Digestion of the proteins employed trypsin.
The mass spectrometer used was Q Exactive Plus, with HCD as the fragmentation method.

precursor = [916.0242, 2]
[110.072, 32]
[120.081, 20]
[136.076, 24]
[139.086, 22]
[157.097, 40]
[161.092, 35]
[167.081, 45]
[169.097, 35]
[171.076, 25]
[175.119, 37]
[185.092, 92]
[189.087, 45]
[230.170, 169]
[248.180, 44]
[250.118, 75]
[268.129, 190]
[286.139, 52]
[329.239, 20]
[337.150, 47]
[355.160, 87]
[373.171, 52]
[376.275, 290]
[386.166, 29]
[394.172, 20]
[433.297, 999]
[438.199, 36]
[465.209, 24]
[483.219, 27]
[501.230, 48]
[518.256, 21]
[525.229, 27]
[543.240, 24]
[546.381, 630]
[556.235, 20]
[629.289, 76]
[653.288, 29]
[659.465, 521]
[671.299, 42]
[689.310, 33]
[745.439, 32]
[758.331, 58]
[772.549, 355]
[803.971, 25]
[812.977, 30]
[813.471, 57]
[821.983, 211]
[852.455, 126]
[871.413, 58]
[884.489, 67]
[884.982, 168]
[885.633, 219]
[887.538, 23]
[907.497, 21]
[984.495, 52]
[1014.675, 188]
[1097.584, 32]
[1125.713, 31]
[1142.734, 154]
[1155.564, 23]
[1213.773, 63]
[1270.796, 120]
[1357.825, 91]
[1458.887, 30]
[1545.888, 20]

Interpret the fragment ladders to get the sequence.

The precursor ion (m/z 916.0242, charge 2+) has a neutral mass of 1830.034 Da.

y series, C-terminal end first, starting from the mass of water plus a proton (19.018):
y1 376.275: +357.257 = K(+229.16)
y2 433.297: +57.022 = G
y3 546.381: +113.084 = L/I
y4 659.465: +113.084 = L/I
y5 772.549: +113.084 = L/I
y6 885.633: +113.084 = L/I
y7 1014.675: +129.042 = E
y8 1142.734: +128.059 = Q
y9 1213.773: +71.039 = A
y10 1270.796: +57.023 = G
y11 1357.825: +87.029 = S
What is left from the last y ion to MH+: 473.22 = an open gap

From the N-terminus, the b series, with one proton (1.007) as its origin:
b2 189.087: +188.080 = a gap that fits G + M, or S + T (order open)
b3 286.139: +97.052 = P
b4 373.171: +87.032 = S
b(n) 689.310: +316.139 = a gap that fits C(+57.02) + R (order open)

Across the two ladders, b 373.171 to the complement of y 1357.825: 101.05 = T

Combined: [188.080]PSTSGAQELLLLGK(+229.16). These steps give only the mass of each gap. I and L are not distinguished.

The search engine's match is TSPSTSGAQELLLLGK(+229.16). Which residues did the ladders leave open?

- TS: calculated 188.080, observed 188.080
Peptide mass: 1830.030 Da (calculated).

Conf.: 99%
Labelled peaks: 376.275: y1 | 433.297: y2 | 546.381: y3 | 659.465: y4 | 772.549: y5 | 885.633: y6 | 1014.675: y7 | 1142.734: y8 | 1213.773: y9 | 1270.796: y10 | 1357.825: y11 | 821.983: y14²⁺ | 189.087: b2 | 286.139: b3 | 373.171: b4 | 689.310: b8 | 1125.713: y8-NH3 | 812.977: y14-H2O²⁺ | 813.471: y14-NH3²⁺ | 171.076: b2-H2O | 268.129: b3-H2O | 355.160: b4-H2O | 543.240: b6-H2O | 671.299: b8-H2O | 161.092: a2 | 157.097: int SP-CO | 167.081: int SP-H2O | 185.092: int SP | 386.166: int GAQE | 501.230: int PSTSGA | 230.170: intact tag